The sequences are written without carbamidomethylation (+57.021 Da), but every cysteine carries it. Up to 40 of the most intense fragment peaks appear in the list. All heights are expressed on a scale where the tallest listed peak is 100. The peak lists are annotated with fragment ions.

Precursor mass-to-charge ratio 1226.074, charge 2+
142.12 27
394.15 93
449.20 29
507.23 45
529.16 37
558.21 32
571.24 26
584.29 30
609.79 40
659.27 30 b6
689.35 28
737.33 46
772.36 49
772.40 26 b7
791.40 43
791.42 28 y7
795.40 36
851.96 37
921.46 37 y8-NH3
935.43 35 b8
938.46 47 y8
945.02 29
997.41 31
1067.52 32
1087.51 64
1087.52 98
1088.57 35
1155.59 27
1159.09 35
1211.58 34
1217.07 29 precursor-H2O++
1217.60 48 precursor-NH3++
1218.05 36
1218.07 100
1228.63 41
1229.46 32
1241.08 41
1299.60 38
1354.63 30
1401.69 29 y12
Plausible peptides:
- SIDNQTLYDTFSQFGNILSCK, 90%
Elemental formula: C107H163N27O37S
Calculated mass: 2450.1424 Da
Backbone bonds with an ion: 6 of 20
Residues the ladder does not order: S1-T6, T10-Q13, G15-K21

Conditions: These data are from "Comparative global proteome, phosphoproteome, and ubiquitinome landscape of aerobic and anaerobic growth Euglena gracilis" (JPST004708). The sample material stems from Euglena gracilis. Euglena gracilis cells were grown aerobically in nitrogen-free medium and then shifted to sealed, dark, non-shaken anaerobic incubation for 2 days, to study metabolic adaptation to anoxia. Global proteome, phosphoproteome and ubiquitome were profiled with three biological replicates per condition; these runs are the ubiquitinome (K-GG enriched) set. Proteolysis: trypsin.